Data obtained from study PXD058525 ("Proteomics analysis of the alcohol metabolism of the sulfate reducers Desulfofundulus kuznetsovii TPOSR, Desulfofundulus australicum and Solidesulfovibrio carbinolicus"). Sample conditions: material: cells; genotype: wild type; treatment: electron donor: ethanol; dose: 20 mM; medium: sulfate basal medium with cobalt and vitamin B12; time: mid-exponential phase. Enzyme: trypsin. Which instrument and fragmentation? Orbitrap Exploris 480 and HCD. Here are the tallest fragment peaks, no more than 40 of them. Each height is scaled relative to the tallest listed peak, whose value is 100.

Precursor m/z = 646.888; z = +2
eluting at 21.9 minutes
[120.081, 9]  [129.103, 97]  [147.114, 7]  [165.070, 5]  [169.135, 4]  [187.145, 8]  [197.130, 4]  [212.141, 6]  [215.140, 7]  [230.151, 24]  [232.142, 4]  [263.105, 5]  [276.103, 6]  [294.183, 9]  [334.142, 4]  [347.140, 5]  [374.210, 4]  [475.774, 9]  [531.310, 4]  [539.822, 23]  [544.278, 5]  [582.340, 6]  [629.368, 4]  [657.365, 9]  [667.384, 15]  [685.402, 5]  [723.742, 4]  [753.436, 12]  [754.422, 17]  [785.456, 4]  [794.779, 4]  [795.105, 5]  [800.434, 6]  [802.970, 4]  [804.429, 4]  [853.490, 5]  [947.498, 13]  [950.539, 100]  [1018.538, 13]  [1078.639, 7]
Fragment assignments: 120.081 = immonium F, 129.103 = y1-H2O, 147.114 = y1, 187.145 = a2, 197.130 = b2-H2O, 212.141 = internal TK-H2O, 215.140 = b2, 230.151 = internal TK, 294.183 = y2, 374.210 = internal PYI, 475.774 = y8(2+), 531.310 = y9-NH3(2+), 539.822 = y9(2+), 544.278 = internal PVSPY, 657.365 = internal PVSPYI, 667.384 = y5, 754.422 = y6, 853.490 = y7, 950.539 = y8, 1078.639 = y9
Top hit: ITKPVSPYIFK (confidence 0.99)
Modifications: none; Molecular formula: C64H101N13O15; Theoretical neutral mass: 1291.7540 Da; Intensity explained: 76%; Bonds covered: 7 of 10; From protein: ABC transporter substrate-binding protein (C3Y92_04310, A0A4P6HI77); Observed mass: 1291.761 Da
Probably co-isolated: M(ox)QAFDTAQLPR (2+), giving 276.103 = b2, 347.140 = b3, 685.402 = y6, 800.434 = y7, 947.498 = y8, 1018.538 = y9